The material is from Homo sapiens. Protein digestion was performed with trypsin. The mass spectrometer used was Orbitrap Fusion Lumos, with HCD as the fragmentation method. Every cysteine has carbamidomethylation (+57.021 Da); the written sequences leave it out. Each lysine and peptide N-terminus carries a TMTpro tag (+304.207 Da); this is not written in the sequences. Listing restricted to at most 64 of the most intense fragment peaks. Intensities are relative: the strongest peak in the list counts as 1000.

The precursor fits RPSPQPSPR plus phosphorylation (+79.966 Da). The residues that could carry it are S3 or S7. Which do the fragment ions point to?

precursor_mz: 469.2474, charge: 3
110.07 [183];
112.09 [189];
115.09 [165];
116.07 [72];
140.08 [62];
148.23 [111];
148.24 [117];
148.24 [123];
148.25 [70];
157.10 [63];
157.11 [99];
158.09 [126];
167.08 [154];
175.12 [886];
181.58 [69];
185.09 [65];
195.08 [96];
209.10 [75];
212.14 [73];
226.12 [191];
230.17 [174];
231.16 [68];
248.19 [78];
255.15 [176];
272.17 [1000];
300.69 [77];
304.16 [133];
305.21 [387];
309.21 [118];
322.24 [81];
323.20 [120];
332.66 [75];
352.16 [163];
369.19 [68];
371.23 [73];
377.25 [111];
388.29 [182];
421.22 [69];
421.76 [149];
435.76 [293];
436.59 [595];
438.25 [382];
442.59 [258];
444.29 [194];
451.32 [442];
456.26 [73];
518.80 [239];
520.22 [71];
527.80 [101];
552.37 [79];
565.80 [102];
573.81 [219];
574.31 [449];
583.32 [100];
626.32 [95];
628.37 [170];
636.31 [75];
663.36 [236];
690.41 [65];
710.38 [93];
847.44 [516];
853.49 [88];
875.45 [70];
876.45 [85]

A fit to b3++ at 323.20 and b5++ at 435.76 is obtained with S7 and not with S3. The site of modification is S7; the peptide is RPSPQPS[+79.9663]PR.

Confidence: 99%
What each peak is:
175.12: y1 +R
272.17: y2 +P
231.16: b1++ +R
323.20: b3++ +PS
435.76: b5++ +PQ
157.11: y1-H2O
158.09: y1-NH3
255.15: y2-NH3
438.25: y4-H3PO4
663.36: y6-H3PO4
847.44: y8-H3PO4
628.37: b3-NH3
853.49: b5-NH3
518.80: b7-H3PO4++
436.59: precursor-H3PO4+++
157.10: int PS-CO
167.08: int PS-H2O
185.09: int PS
226.12: int PQ
112.09: Imm-R-NH3
305.21: tag ion